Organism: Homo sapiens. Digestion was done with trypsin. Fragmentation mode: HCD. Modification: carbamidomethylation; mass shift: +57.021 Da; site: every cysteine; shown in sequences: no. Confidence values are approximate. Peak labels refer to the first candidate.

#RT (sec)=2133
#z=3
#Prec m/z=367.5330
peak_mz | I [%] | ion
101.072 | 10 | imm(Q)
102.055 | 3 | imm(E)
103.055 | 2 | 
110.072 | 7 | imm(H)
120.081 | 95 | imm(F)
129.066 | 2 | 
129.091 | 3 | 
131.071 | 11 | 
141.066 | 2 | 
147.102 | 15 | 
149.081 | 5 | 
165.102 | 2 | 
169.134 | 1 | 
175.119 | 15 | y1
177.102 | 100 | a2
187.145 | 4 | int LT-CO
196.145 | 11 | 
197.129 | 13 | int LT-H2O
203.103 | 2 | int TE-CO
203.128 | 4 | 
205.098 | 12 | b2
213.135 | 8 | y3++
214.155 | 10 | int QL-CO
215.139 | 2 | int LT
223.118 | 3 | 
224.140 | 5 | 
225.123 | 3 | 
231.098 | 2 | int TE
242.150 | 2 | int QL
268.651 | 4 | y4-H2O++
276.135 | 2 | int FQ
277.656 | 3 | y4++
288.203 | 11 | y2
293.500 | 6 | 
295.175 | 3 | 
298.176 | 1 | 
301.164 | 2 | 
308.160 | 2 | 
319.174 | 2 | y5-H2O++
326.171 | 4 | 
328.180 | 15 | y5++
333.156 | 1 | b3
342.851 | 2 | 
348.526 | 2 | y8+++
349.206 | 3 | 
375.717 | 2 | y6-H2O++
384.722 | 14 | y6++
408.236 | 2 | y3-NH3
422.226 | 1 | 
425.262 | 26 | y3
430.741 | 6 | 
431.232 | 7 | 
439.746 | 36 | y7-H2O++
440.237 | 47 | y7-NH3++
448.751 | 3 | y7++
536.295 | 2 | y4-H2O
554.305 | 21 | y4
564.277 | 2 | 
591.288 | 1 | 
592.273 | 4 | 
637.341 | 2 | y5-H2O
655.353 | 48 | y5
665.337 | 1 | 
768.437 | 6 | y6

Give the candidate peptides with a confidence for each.
GFQLTEHLR
Confidence: firm, 99%